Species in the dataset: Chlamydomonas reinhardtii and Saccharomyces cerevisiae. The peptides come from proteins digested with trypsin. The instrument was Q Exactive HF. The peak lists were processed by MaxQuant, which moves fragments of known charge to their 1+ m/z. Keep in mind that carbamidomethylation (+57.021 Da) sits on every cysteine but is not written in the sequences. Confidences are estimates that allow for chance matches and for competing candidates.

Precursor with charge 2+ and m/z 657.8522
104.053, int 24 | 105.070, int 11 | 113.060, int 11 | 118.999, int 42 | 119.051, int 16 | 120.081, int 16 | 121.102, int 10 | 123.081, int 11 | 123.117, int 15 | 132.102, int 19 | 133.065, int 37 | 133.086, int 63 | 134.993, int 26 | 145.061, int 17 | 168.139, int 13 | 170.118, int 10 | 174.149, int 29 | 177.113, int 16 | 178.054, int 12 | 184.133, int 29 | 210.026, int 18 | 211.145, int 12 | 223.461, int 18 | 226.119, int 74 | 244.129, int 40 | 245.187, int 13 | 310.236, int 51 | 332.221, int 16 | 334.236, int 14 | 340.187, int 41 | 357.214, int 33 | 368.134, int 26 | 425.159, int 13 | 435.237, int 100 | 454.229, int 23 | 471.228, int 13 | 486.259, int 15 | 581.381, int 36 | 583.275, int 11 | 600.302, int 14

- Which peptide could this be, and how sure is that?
  [Carbamyl]-TVIENPLEMLL
Confidence: high

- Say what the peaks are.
  132.10 y1+
245.19 y2+
145.06 b1+
244.13 b2+
357.21 b3+
486.26 b4+
600.30 b5+
226.12 b2-H2O+
583.28 b5-NH3+
340.19 int(PLE)
454.23 int(IENP)
471.23 int(PLEM)
104.05 imm M

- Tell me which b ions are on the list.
  b1, b2, b3, b4 and b5.

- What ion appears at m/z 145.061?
  That's b1+ at m/z 145.061, in other words the first residue (T), charge 1+.

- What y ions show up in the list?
  y1 and y2.

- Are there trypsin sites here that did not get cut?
  None.